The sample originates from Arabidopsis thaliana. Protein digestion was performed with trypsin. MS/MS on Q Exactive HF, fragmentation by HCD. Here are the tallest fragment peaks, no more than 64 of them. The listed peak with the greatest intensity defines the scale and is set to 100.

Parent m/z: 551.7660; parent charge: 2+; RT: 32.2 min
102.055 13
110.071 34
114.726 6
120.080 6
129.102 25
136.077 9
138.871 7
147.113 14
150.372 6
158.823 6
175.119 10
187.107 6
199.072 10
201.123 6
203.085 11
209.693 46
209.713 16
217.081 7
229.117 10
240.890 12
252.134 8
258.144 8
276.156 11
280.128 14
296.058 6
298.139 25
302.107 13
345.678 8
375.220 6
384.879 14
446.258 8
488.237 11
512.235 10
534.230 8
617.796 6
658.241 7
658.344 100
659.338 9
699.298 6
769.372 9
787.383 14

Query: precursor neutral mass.
1101.517 Da, i.e. (m/z − 1.00728) × 2.

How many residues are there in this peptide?
Residue count: 10.

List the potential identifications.
- ESVEPDAVEK | 99%

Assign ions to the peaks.
a1+ at 102.055, y1-H2O+ at 129.102, y1+ at 147.113, internal SV at 187.107, b2-H2O+ at 199.072, internal VE-CO at 201.123, b2+ at 217.081, internal VE at 229.117, y2-H2O+ at 258.144, y2+ at 276.156, b3-H2O+ at 298.139, y3+ at 375.220, y4+ at 446.258, internal PDAVE at 512.235, y6+ at 658.344, y7-H2O+ at 769.372, y7+ at 787.383

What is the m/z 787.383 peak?
Peak m/z 787.383 -> y7+: the last 7 residues (EPDAVEK), charge 1+.

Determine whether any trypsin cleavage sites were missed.
Zero missed sites.